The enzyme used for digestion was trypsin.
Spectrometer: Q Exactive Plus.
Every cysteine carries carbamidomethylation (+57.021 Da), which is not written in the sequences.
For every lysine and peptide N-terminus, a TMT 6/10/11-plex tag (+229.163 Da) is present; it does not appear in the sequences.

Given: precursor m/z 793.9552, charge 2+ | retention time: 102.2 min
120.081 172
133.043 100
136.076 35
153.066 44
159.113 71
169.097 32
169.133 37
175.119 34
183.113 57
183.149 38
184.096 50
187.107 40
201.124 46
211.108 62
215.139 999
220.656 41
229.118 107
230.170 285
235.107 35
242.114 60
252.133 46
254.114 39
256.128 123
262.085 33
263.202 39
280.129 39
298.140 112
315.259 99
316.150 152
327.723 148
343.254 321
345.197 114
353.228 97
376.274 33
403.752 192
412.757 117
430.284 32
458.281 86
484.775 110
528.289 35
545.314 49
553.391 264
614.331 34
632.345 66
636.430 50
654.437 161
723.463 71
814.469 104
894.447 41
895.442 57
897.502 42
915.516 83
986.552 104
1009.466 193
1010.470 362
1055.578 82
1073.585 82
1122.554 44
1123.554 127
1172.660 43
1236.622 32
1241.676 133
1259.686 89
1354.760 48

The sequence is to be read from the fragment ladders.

Precursor: m/z 793.9552; charge: 2+; neutral mass: 1585.896 Da.

b series, read from the N-terminus, beginning at a proton (1.007):
b1 343.254: +342.247 = L/I with the terminal +229.16
b3 553.391: +210.137 = maybe L/I + P; order not shown
b4 654.437: +101.046 = T
b5 814.469: +160.032 = C(+57.02)
b6 915.516: +101.047 = T
b7 986.552: +71.036 = A
b8 1073.585: +87.033 = S
b9 1172.660: +99.075 = V
b10 1259.686: +87.026 = S
Beyond the last b ion, up to the whole peptide (MH+, less water): 309.21 = residues not identified by this step

Sequence with mass gaps: L[gap 210.137]TCTASVS[gap 309.21]. Mass does not tell L from I, so L stands for either.

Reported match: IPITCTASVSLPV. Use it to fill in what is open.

210.137 Da is PI, whose residues add up to 210.137.
309.21 Da is LPV, whose residues add up to 309.205.
Calculated mass 1585.895 Da; observed 1585.896 Da.

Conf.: 0.99
Peak assignments: 133.043 = C(cam) immonium | 159.113 = int(SV-CO) | 169.097 = int(SV-H2O) | 183.113 = int(SL-H2O) | 187.107 = int(SV) | 201.124 = int(SL) | 215.139 = y(2) | 230.170 = cleaved tag | 262.085 = int(TC) | 315.259 = a(1) | 343.254 = b(1) | 553.391 = b(3) | 636.430 = b(4)-H2O | 654.437 = b(4) | 814.469 = b(5) | 897.502 = b(6)-H2O | 915.516 = b(6) | 986.552 = b(7) | 1055.578 = b(8)-H2O | 1073.585 = b(8) | 1172.660 = b(9) | 1241.676 = b(10)-H2O | 1259.686 = b(10) | 1354.760 = b(11)-H2O